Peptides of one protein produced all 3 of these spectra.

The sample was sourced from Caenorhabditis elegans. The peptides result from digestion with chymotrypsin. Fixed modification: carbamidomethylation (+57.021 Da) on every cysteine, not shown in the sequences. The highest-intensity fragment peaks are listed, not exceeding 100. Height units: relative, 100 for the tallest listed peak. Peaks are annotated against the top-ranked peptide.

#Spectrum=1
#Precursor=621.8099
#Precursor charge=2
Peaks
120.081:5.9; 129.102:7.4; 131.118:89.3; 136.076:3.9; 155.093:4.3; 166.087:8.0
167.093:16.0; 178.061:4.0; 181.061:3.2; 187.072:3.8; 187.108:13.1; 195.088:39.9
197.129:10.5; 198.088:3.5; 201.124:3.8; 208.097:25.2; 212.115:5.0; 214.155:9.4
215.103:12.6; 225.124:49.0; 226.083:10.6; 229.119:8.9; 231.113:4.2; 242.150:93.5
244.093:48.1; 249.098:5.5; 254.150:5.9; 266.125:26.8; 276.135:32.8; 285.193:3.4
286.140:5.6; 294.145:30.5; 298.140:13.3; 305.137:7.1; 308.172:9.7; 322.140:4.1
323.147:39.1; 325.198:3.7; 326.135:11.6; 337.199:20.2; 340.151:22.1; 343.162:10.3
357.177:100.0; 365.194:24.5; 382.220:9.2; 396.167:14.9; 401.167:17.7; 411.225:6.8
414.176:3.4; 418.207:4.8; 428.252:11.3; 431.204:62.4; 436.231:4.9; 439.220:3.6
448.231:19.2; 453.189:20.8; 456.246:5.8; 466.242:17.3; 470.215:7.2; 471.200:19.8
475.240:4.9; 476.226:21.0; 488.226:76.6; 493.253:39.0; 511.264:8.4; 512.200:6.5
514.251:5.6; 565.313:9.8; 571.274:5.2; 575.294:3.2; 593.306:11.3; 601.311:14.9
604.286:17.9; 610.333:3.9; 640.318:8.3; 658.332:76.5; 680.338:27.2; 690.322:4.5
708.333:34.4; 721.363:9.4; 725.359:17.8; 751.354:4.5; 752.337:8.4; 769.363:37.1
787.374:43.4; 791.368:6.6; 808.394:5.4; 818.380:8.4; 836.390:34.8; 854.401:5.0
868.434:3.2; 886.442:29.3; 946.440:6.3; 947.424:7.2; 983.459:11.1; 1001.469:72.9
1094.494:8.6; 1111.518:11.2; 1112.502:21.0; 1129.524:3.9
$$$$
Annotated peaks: y1 (166.087), y2 (294.145), y3 (431.204), y4 (488.226), y5 (601.311), y6 (658.332), y7 (787.374), y8 (886.442), y9 (1001.469), y10 (1129.524), b2 (242.150), b3 (357.177), b4 (456.246), b9++ (475.240), y2-H2O (276.135), y3-NH3 (414.176), y4-H2O (470.215), y4-NH3 (471.200), y7-H2O (769.363), y8-H2O (868.434), y9-H2O (983.459), y10-H2O (1111.518), y10-NH3 (1112.502), b2-NH3 (225.124), b3-NH3 (340.151), b4-NH3 (439.220), a2 (214.155), a4 (428.252), int(GH-CO) (167.093), int(EG) (187.072), int(DV-CO) (187.108), int(GH) (195.088), int(VE-CO) (201.124), int(DV) (215.103), int(VE) (229.119), int(QD) (244.093), int(HQ) (266.125), int(VEG) (286.140), int(IGH) (308.172), int(GHQ) (323.147), int(QDV) (343.162), int(GIGH) (365.194), int(DVEG) (401.167), int(IGHQ) (436.231), immonium F (120.081)
Best candidate: LQDVEGIGHQF - 99%

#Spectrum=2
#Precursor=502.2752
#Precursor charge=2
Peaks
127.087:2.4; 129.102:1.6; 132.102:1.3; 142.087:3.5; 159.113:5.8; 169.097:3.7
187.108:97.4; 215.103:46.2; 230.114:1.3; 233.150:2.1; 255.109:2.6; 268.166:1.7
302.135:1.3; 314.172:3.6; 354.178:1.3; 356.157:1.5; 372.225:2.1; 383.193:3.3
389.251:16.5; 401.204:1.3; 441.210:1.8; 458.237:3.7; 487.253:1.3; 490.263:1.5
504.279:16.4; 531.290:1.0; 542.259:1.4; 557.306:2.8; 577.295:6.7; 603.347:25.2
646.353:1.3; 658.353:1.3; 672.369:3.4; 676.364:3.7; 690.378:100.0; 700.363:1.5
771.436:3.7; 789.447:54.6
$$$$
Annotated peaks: y1 (132.102), y2 (233.150), y3 (389.251), y4 (504.279), y5 (603.347), y6 (690.378), y7 (789.447), b2 (215.103), b3 (314.172), b4 (401.204), y3-NH3 (372.225), y4-NH3 (487.253), y6-H2O (672.369), y7-H2O (771.436), b4-H2O (383.193), a2 (187.108), int(SVD) (302.135), int(SVDR) (458.237)
Best candidate: DVVSVDRTL - 99%

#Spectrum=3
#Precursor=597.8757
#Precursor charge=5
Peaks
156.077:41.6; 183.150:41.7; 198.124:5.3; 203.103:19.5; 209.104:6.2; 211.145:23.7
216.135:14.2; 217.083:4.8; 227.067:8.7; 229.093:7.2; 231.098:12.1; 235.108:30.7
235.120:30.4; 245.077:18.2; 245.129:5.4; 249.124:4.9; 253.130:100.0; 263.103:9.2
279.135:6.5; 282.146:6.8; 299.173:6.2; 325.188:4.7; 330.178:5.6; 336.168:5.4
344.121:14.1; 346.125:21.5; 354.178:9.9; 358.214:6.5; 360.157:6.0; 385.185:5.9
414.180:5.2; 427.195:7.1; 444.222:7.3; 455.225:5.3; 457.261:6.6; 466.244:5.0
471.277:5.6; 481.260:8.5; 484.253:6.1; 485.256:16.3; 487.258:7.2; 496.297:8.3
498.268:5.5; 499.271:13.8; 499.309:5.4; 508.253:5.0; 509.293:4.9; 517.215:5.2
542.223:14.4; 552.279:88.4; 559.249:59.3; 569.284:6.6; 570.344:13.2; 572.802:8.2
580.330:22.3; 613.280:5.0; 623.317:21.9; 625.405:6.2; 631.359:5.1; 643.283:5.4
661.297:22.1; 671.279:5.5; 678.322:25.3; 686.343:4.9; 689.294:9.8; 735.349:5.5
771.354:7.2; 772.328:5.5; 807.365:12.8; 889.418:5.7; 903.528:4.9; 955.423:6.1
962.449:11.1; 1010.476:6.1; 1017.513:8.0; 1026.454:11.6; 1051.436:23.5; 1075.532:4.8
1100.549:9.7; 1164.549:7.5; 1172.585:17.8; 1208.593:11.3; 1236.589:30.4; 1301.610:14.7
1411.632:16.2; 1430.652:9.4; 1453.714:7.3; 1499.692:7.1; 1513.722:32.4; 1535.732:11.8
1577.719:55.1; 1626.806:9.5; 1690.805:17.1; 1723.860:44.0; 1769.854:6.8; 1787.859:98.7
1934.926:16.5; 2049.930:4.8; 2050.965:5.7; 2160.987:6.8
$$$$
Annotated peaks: y1 (156.077), y2 (253.130), y3 (354.178), y4 (455.225), y5 (552.279), y6 (623.317), y8 (889.418), y9 (1017.513), y10 (1164.549), y11 (1301.610), y12 (1430.652), y13 (1577.719), y14 (1690.805), y15 (1787.859), y16 (1934.926), b2 (216.135), b3 (330.178), b4 (444.222), b5 (559.249), b7 (807.365), b9 (1051.436), y2-H2O (235.120), y3-H2O (336.168), y10-CH4SO (1100.549), y13-CH4SO (1513.722), y14-CH4SO (1626.806), y15-CH4SO (1723.860), y15-H2O (1769.854), y18-H2O (2160.987), b2-H2O (198.124), b4-NH3 (427.195), b5-NH3 (542.223), b6-NH3 (689.294), b9-H2O++ (517.215), int(PI-CO) (183.150), int(TT) (203.103), int(HA) (209.104), int(PI) (211.145), int(ED-CO) (217.083), int(ED-H2O) (227.067), int(NN) (229.093), int(TE) (231.098), int(DF-CO) (235.108), int(ED) (245.077), int(FP) (245.129), int(FT) (249.124), int(DF) (263.103), int(NND) (344.121), int(TED) (346.125), int(FPI) (358.214), int(DFP) (360.157), int(FEH) (414.180), int(KEHA) (466.244), int(PIFE) (487.258), int(PIFEHM[+15.9949]) (771.354)
Best candidate: SKNNDFTEDFPIFEHM[+15.9949]KEHAPTTPH - 99%

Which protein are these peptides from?
Large ribosomal subunit protein bL9m (mrpl-9, Q95X39).

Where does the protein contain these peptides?
LQDVEGIGHQF (71-81), DVVSVDRTL (82-90), SKNNDFTEDFPIFEHMKEHAPTTPH (252-276).

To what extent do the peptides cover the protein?
16% of the sequence (45 out of 276 residues).